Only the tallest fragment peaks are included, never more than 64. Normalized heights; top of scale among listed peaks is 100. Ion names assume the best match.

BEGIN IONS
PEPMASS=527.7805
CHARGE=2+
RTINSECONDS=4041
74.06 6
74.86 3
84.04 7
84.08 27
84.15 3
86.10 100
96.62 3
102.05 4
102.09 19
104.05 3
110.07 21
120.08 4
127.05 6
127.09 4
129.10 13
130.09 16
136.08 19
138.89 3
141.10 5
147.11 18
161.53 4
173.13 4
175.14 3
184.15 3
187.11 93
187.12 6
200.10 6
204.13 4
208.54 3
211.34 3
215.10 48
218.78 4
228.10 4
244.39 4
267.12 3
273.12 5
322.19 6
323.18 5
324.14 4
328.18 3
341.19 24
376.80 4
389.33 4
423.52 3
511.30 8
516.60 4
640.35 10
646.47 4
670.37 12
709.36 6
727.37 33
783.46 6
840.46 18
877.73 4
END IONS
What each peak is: 147.11 y1 +K | 341.19 y2 +H[Carbamidomethyl] | 511.30 y4 +GL | 727.37 y6 +SE | 840.46 y7 +L | 215.10 b2 +DV | 328.18 b3 +L | 129.10 y1-H2O | 130.09 y1-NH3 | 323.18 y2-H2O | 709.36 y6-H2O | 187.11 a2 | 84.04 E-H2O immonium | 84.08 K-NH3 immonium | 86.10 L/I immonium | 102.05 E immonium | 110.07 H immonium
Plausible peptides:
#1 DVLSEGLH[Carbamidomethyl]K | leaning, 75%
Measured neutral mass: 1053.546 Da

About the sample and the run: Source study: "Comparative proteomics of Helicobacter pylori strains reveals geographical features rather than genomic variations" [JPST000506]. Experimental condition: organism: Helicobacter pylori. Protease: trypsin.